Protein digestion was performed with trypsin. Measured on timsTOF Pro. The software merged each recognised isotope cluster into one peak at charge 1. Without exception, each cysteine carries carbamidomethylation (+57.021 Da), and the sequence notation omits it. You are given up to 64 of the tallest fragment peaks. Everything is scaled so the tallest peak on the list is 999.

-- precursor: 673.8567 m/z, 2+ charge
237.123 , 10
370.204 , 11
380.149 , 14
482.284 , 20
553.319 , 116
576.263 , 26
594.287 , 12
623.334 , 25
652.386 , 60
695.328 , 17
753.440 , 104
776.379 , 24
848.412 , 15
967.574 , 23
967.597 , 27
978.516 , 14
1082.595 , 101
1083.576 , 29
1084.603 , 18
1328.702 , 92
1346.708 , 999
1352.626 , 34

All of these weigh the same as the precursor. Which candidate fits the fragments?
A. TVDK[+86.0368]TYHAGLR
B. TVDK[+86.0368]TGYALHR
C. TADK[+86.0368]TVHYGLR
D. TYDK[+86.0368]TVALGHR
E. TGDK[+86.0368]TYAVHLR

D (TYDK[+86.0368]TVALGHR). b and y ions with a match: 2 for A, 1 for B, 1 for C, 11 for D and 1 for E.

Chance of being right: 90%
Fragment matches: y4 482.284 | y5 553.319 | y6 652.386 | y7 753.440 | y8 967.574 | y9 1082.595 | y10^2 623.334 | b3 380.149 | b4 594.287 | b5 695.328 | b8 978.516 | b4-H2O 576.263 | b6-H2O 776.379 | b7-NH3 848.412 | a2 237.123 | parent 1346.708